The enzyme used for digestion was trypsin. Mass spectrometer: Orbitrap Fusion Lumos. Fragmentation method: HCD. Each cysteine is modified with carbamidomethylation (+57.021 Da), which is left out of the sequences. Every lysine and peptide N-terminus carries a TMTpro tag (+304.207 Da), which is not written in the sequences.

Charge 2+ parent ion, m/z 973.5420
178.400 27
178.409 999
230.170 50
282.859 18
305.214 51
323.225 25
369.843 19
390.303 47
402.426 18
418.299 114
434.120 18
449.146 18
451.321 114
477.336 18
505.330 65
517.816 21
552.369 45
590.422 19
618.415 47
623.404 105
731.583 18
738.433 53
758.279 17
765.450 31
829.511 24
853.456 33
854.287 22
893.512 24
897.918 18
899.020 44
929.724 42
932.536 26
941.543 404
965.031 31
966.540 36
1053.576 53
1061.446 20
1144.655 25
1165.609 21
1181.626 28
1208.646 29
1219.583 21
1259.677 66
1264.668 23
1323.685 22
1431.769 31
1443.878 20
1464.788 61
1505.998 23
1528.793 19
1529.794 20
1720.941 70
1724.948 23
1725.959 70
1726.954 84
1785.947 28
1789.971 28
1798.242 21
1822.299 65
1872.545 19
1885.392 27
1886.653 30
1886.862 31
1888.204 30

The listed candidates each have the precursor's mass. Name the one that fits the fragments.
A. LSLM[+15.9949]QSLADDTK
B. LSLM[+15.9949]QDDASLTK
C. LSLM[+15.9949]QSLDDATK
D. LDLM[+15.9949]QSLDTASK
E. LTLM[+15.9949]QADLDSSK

Option C: LSLM[+15.9949]QSLDDATK.

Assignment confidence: confident, 99%
Identified fragments: 941.543 [prec-CH4SO(2+)] | 418.299 [b1] | 451.321 [y1] | 623.404 [y3] | 1259.677 [b9-CH4SO] | 505.330 [b2] | 1464.788 [y11-CH4SO] | 738.433 [y4] | 1053.576 [y7] | 305.214 [tag ion] | 618.415 [b3] | 390.303 [a1] | 552.369 [y2] | 966.540 [y6] | 853.456 [y5] | 1431.769 [b11-CH4SO] | 765.450 [b4] | 965.031 [prec-NH3(2+)] | 1208.646 [b8] | 1181.626 [y8] | 1144.655 [b8-CH4SO] | 829.511 [b5-CH4SO] | 893.512 [b5] | 1264.668 [y9-CH4SO] | 1323.685 [b9] | 1529.794 [y11 13C] | 1528.793 [y11] | 590.422 [a3] | 477.336 [a2]